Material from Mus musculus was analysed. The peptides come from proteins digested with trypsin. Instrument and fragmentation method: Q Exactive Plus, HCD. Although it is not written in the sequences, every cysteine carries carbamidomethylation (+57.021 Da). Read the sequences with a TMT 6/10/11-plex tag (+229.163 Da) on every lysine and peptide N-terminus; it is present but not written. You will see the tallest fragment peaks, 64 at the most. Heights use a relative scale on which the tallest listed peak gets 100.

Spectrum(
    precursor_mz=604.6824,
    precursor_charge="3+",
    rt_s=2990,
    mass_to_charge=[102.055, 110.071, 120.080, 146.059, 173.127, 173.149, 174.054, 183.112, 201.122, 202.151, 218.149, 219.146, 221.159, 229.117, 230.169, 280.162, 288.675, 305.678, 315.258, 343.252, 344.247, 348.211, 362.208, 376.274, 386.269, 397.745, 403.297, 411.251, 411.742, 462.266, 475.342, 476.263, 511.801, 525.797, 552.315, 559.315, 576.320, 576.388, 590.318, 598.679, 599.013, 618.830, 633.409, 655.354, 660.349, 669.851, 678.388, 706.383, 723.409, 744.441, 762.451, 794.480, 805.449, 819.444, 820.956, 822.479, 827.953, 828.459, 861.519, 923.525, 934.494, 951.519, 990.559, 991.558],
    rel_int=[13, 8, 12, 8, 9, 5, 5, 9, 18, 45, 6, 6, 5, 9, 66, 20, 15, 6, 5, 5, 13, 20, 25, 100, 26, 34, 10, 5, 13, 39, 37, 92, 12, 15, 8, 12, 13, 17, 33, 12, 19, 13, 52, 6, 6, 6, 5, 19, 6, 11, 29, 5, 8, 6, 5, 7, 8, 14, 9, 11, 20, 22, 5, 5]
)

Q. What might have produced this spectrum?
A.
1. RW(+3.99)FVEVEGTVK (0.90)

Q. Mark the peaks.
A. y1 376.274, y2 475.342, y3 576.388, y4 633.409, y5 762.451, y6 861.519, y7 990.559, b1 386.269, b2 2+ 288.675, b3 723.409, b3 2+ 362.208, b4 822.479, b4 2+ 411.742, b5 951.519, b5 2+ 476.263, b6 2+ 525.797, b7 2+ 590.318, b8 2+ 618.830, y5-H2O 744.441, b2-NH3 559.315, b2-NH3 2+ 280.162, b3-NH3 706.383, b4-NH3 805.449, b5-NH3 934.494, b9-H2O 2+ 660.349, a4 794.480, a5 923.525, precursor-H2O 3+ 598.679, internal TV-CO 173.127, internal TV-H2O 183.112, internal TV 201.122, internal VE 229.117, E immonium 102.055, F immonium 120.080, tag ion 230.169, precursor-H2O 3+ iso1 599.013, y7 iso1 991.558